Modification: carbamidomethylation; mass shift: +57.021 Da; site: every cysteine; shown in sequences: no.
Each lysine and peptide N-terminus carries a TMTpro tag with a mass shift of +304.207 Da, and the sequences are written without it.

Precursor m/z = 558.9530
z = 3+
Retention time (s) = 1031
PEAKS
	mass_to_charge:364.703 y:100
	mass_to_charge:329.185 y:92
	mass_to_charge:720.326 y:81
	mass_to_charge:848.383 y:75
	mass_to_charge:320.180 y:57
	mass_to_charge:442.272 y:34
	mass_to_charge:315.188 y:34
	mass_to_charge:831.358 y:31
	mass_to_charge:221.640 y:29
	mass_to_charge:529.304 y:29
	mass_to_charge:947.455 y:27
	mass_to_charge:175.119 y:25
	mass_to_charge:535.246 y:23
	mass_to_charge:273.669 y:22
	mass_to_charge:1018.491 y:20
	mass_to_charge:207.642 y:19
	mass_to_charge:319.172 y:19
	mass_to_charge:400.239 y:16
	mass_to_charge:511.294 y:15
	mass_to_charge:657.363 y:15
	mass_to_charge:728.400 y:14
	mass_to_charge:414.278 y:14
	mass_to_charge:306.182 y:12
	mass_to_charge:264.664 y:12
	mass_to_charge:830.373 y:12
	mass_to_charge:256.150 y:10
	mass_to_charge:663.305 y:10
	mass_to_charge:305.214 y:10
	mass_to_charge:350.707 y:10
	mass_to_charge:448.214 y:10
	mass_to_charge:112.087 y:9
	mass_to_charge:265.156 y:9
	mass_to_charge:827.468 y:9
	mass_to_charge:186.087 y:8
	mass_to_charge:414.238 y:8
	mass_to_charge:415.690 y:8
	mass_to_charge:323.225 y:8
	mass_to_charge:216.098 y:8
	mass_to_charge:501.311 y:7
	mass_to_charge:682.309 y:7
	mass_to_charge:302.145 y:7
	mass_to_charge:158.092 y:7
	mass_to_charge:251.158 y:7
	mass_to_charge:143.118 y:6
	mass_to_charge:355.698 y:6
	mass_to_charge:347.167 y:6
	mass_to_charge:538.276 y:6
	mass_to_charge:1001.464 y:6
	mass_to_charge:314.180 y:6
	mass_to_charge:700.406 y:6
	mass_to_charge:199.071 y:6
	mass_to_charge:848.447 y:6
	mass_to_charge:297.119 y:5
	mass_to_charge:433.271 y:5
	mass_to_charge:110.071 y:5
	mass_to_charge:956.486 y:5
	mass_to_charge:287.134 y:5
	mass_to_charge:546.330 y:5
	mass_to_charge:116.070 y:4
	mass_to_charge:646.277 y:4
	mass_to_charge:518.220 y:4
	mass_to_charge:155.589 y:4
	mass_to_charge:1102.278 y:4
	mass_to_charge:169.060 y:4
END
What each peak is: 175.12 -> y1+ +R, 319.17 -> y3+ +GS, 448.21 -> y4+ +E, 535.25 -> y5+ +S, 663.31 -> y6+ +Q, 720.33 -> y7+ +G, 848.38 -> y8+ +Q, 947.46 -> y9+ +V, 1018.49 -> y10+ +A, 442.27 -> b1+ +H, 221.64 -> b1++, 529.30 -> b2+ +S, 265.16 -> b2++, 657.36 -> b3+ +Q, 329.19 -> b3++, 728.40 -> b4+ +A, 364.70 -> b4++, 827.47 -> b5+ +V, 414.24 -> b5++, 158.09 -> y1-NH3+, 302.15 -> y3-NH3+, 216.10 -> y4-NH3++, 518.22 -> y5-NH3+, 646.28 -> y6-NH3+, 830.37 -> y8-H2O+, 831.36 -> y8-NH3+, 415.69 -> y8-H2O++, 1001.46 -> y10-NH3+, 511.29 -> b2-H2O+, 256.15 -> b2-H2O++, 320.18 -> b3-H2O++, 355.70 -> b4-H2O++, 414.28 -> a1+, 501.31 -> a2+, 700.41 -> a4+, 186.09 -> int QG, 287.13 -> int SQA, 110.07 -> immonium H, 112.09 -> immonium R-NH3, 305.21 -> tag ion
Best match: HSQAVQGQSEGSR (very strong, 99%)
PTMs: only the fixed ones
Formula: C61[13C]7H112N22[15N]2O25
Intensity explained: 80%
Bond coverage: 11 of 12
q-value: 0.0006
Taxon: Homo sapiens
Precursor neutral mass: 1673.837 Da
Order not shown by the fragments: G11-S12

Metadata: This one is from Homo sapiens. Cleavage enzyme: trypsin. Instrument used: Orbitrap Exploris 480. Fragmentation used: HCD.